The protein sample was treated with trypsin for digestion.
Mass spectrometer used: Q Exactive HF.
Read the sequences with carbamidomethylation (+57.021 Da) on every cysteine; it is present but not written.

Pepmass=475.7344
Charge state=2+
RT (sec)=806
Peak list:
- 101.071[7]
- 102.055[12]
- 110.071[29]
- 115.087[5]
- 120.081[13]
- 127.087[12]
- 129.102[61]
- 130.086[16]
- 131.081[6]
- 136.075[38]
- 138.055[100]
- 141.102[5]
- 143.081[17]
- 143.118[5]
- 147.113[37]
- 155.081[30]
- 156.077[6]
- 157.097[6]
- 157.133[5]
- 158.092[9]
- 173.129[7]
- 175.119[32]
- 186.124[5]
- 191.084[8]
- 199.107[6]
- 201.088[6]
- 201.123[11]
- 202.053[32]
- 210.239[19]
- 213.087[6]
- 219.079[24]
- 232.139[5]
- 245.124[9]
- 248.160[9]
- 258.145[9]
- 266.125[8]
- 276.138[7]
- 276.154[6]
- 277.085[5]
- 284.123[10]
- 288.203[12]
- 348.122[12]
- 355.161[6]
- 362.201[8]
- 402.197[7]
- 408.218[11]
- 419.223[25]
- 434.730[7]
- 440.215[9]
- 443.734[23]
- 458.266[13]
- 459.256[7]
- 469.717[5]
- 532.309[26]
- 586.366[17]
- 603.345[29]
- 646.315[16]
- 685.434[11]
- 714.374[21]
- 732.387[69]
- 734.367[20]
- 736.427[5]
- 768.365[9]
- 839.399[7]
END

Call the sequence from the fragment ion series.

The 2+ precursor at m/z 475.7344 corresponds to a neutral mass of 949.454 Da.

Reading from the C-terminal end, the y series starts at water plus a proton (19.018):
y1 147.113: +128.095 = K
y2 248.160: +101.047 = T
y3 362.201: +114.041 = N
y4 419.223: +57.022 = G
y5 532.309: +113.086 = L/I
y6 603.345: +71.036 = A
y7 732.387: +129.042 = E
From the final y ion to the whole peptide (MH+): 218.07 = a mass that would fit A + M(+15.99), or M + S

From a start of one proton (1.007), the b ions read from the N-terminal end:
b2 219.079: +218.072 = a mass that would fit A + M(+15.99), or M + S
b3 348.122: +129.043 = E

What the steps support is <gap 218.072>EALGNTK; they leave the rest open. I and L are not distinguished.

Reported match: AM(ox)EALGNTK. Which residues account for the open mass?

The gap of 218.072 is AM(ox), calculated 218.073.
Its calculated mass is 949.454 Da, and the precursor gives 949.454.

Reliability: almost certain, 99%
Peaks accounted for: 102.055 Imm-E, 129.102 y1-H2O, 130.086 y1-NH3, 147.113 y1, 155.081 b2-CH4SO, 191.084 a2, 219.079 b2, 248.160 y2, 258.145 y5-NH3^2, 284.123 b3-CH4SO, 348.122 b3, 355.161 b4-CH4SO, 362.201 y3, 402.197 y4-NH3, 408.218 y8-CH4SO^2, 419.223 y4, 440.215 y8^2, 443.734 p-CH4SO^2, 532.309 y5, 603.345 y6, 714.374 y7-H2O, 732.387 y7